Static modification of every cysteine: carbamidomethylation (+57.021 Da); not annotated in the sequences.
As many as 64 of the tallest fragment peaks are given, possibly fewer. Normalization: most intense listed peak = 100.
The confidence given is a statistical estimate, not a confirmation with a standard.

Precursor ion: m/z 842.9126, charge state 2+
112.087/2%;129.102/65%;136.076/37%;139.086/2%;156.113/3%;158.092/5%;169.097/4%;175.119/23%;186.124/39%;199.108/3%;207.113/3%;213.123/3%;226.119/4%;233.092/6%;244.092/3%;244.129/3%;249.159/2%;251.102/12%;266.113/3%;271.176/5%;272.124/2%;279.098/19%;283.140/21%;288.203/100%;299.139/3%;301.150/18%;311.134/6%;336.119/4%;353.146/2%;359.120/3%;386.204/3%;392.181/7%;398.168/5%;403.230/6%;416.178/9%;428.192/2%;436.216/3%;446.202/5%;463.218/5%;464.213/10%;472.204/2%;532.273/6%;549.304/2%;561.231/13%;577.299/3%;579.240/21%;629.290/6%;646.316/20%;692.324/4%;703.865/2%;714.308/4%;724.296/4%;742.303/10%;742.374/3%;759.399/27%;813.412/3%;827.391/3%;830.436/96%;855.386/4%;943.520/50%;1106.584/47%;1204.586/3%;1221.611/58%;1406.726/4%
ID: YDGKDYIALNEDLR (70%) / YDGKDYLALNEDLR (30%)
Leucine and isoleucine cannot be told apart here.
Precursor neutral mass: 1683.811 Da
Identified fragments, taking the likeliest candidate: 112.09 (immonium R-NH3), 136.08 (immonium Y), 158.09 (y1-NH3), 175.12 (y1), 186.12 (int. GK), 244.09 (int. NE), 244.13 (int. KD), 251.10 (a2), 271.18 (y2-NH3), 279.10 (b2), 288.20 (y2), 301.15 (int. DGK), 336.12 (b3), 359.12 (int. NED), 386.20 (y3-NH3), 392.18 (int. DYI), 403.23 (y3), 416.18 (int. DGKD), 436.22 (a4), 446.20 (b4-H2O), 463.22 (int. DYIA), 464.21 (b4), 472.20 (int. LNED), 532.27 (y4), 561.23 (b5-H2O), 579.24 (b5), 629.29 (y5-NH3), 646.32 (y5), 703.87 (y12^2+), 714.31 (a6), 724.30 (b6-H2O), 742.30 (b6), 742.37 (y6-NH3), 759.40 (y6), 813.41 (y7-NH3), 827.39 (a7), 830.44 (y7), 855.39 (b7), 943.52 (y8), 1106.58 (y9), 1204.59 (y10-NH3), 1221.61 (y10), 1406.73 (y12)

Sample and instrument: The sample was sourced from Homo sapiens. The fragments were produced by HCD.